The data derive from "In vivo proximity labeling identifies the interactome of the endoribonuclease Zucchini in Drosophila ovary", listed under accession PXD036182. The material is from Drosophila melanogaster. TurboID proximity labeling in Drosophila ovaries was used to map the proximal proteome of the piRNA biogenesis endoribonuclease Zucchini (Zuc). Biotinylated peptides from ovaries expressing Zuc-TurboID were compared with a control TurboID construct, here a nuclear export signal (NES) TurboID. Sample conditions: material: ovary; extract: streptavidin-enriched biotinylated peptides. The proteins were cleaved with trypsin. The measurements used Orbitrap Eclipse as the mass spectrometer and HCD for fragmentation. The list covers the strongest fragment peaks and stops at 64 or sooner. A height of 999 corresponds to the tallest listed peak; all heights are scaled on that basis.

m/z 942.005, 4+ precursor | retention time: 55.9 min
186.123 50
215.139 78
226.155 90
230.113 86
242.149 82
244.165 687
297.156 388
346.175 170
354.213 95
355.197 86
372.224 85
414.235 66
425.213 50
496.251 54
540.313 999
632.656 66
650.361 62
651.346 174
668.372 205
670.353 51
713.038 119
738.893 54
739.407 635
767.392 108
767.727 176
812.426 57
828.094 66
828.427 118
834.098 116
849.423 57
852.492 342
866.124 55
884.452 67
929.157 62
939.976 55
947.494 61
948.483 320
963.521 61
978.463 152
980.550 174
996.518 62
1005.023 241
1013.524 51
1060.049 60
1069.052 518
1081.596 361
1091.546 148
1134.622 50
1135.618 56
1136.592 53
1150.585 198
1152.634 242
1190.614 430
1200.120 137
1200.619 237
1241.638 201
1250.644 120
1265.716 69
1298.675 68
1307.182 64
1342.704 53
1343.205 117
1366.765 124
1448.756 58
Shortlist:
* IGGDVAQHAELVKSAFGSQLQYVTLATQIAQPAQPK	99%
Calculated monoisotopic mass: 3763.9897 Da
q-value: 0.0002
Species: Drosophila melanogaster
Fragment annotation:
y2: 244.165
y3: 372.224
y5: 540.313
y6: 668.372
y7: 739.407
y8: 852.492
y9: 980.550
y10: 1081.596
y11: 1152.634
y12: 1265.716
y13: 1366.765
b9: 849.423
b9++: 425.213
b10: 978.463
b11: 1091.546
b12: 1190.614
b15++: 738.893
b16++: 812.426
b18++: 884.452
b19++: 948.483
b19+++: 632.656
b20++: 1005.023
b20+++: 670.353
b21++: 1069.052
b21+++: 713.038
b22++: 1150.585
b22+++: 767.392
b23++: 1200.120
b24++: 1250.644
b24+++: 834.098
b25++: 1307.182
b26++: 1342.704
b27+++: 929.157
y2-H2O: 226.155
y3-H2O: 354.213
y3-NH3: 355.197
y6-NH3: 651.346
y9-NH3: 963.521
y11-H2O: 1134.622
y11-NH3: 1135.618
y21-NH3++: 1136.592
b19-NH3++: 939.976
b20-NH3++: 996.518
b21-H2O++: 1060.049
b24-H2O++: 1241.638
b25-NH3++: 1298.675
internal-TL: 215.139
internal-TQ: 230.113
internal-QL: 242.149
internal-AQP: 297.156
internal-LATQ: 414.235
b22+++ isotope: 767.727
b23++ isotope: 1200.619
b26++ isotope: 1343.205